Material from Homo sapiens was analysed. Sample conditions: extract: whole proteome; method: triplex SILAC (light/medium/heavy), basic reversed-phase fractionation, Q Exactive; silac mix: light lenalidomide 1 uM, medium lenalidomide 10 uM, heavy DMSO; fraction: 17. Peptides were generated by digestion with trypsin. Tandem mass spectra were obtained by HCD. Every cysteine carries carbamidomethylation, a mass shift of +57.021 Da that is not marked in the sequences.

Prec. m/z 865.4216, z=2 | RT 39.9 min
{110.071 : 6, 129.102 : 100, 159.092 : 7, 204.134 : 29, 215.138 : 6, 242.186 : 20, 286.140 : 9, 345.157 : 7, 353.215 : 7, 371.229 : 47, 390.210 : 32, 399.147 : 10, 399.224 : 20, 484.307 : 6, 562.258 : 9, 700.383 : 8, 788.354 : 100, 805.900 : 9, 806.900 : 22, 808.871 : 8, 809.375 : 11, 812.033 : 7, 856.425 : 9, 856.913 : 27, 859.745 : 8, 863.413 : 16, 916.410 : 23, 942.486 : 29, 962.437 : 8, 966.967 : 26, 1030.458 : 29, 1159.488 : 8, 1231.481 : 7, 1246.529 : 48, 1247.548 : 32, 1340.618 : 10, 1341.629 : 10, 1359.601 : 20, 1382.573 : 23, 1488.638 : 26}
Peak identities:
204.134: y2 +GK
390.210: y3 +W
562.258: y5 +GD
788.354: y7 +PE
916.410: y9 +GA
1030.458: y10 +N
1159.488: y11 +E
1246.529: y12 +S
1359.601: y13 +L
1488.638: y14 +E
808.871: y15(2+) +K
242.186: b2 +LK
371.229: b3 +E
484.307: b4 +L
700.383: b6 +SE
942.486: b9 +NGA
1340.618: b13
129.102: y1-18
353.215: b3-18
856.425: p-18(2+)
856.913: p-17(2+)
399.147: internal PEGD
159.092: imm(W)
809.375: y15(2+) iso1
1341.629: b13 iso1
ID: LKELSENGAPEGDWGK
Confidence in the match: 99%
Modifications: none
Calculated monoisotopic mass: 1728.8319 Da
Precursor error: -1.9 ppm
Bonds covered: 11 of 15
Taxon: Homo sapiens